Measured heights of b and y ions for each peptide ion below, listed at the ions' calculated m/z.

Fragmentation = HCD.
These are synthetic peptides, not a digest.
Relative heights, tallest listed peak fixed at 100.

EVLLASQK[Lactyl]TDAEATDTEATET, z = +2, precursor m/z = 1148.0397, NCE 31
120.066 9 y1
229.118 66 b2
249.108 30 y2
342.202 83 b3
350.156 33 y3
421.193 27 y4
455.286 34 b4
526.324 100 b5
550.235 7 y5
613.356 33 b6
651.283 12 y6
679.346 14 b12²⁺
714.864 1 b13²⁺
741.414 15 b7
765.388 2 b14²⁺
766.310 4 y7
822.902 6 b15²⁺
873.426 20 b16²⁺
885.382 8 y16²⁺
920.900 2 y17²⁺
937.947 3 b17²⁺
941.530 41 b8
1042.578 13 b9
1067.438 1 y10
1138.475 10 y11
1157.605 15 b10
1228.642 15 b11
1253.502 1 y12
1357.685 23 b12
1428.722 20 b13
1529.769 7 b14
1644.796 4 b15
1745.844 1 b16

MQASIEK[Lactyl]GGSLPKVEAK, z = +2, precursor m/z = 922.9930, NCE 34
147.113 24 y1
218.150 39 y2
260.106 66 b2
331.143 32 b3
347.193 12 y3
418.175 16 b4
446.261 13 y4
671.409 100 y6
985.568 49 y10
1185.684 31 y11
1314.726 41 y12
1427.810 10 y13
1514.842 9 y14
1585.880 15 y15

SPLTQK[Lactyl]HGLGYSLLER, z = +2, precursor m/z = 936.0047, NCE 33
175.119 32 y1
185.092 22 b2
298.176 13 b3
304.162 11 y2
399.224 16 b4
417.246 7 y3
527.282 10 b5
572.809 12 y10²⁺
617.362 8 y5
727.398 8 b6
727.886 6 b13²⁺
736.896 7 y12²⁺
780.425 8 y6
787.420 12 y13²⁺
837.446 36 y7
843.962 5 y14²⁺
864.457 4 b7
892.489 10 y15²⁺
921.479 4 b8
950.531 12 y8
1007.552 90 y9
1034.563 5 b9
1144.611 100 y10
1344.727 41 y11
1472.786 18 y12
1573.833 18 y13
1686.917 5 y14

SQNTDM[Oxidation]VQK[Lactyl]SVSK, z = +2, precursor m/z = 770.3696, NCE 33
147.113 19 y1
216.098 100 b2
234.145 55 y2
330.141 10 b3
333.213 11 y3
420.245 54 y4
431.188 6 b4
497.766 3 y8²⁺
546.215 3 b5
620.361 32 y5
693.251 5 b6
748.420 42 y6
792.319 4 b7
847.488 34 y7
994.524 19 y8
1109.551 37 y9
1210.598 25 y10
1324.641 34 y11

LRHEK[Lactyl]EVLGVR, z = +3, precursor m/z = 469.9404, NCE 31
175.119 53 y1
204.129 12 b3²⁺
222.650 4 y4²⁺
268.651 11 b4²⁺
270.192 26 b2
274.187 5 y2
331.209 87 y3
368.709 60 b5²⁺
407.251 17 b3
433.230 100 b6²⁺
436.764 2 y7²⁺
444.293 87 y4
482.764 23 b7²⁺
536.294 38 b4
543.361 43 y5
569.814 2 y9²⁺
647.865 7 y10²⁺
672.404 41 y6
736.410 13 b5
865.453 34 b6
872.520 7 y7
964.521 13 b7
1001.563 2 y8
1134.627 2 b9

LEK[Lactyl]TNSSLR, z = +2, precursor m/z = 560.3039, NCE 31
175.119 100 y1
243.134 29 b2
288.203 6 y2
339.182 2 y6²⁺
375.235 9 y3
416.706 3 b7²⁺
439.241 17 y7²⁺
443.250 14 b3
462.267 13 y4
503.762 1 y8²⁺
544.298 1 b4
576.310 41 y5
658.341 2 b5
677.358 85 y6
832.405 1 b7
877.474 66 y7
1006.516 18 y8

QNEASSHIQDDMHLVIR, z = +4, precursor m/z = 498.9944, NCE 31
175.119 36 y1
250.681 2 y4²⁺
288.203 16 y2
319.211 31 y5²⁺
376.194 5 y9³⁺
384.731 52 y6²⁺
387.271 38 y3
442.245 13 y7²⁺
459.575 28 y11³⁺
488.586 23 y12³⁺
499.758 51 y8²⁺
500.355 100 y4
517.596 35 y13³⁺
536.235 4 b14³⁺
541.275 20 y14³⁺
563.787 5 y9²⁺
620.329 22 y10²⁺
622.304 7 y16³⁺
637.414 16 y5
688.859 12 y11²⁺
732.375 1 y12²⁺
747.307 1 b13²⁺
768.455 9 y6
775.891 5 y13²⁺
811.409 5 y14²⁺
883.482 4 y7
998.509 7 y8
1126.567 6 y9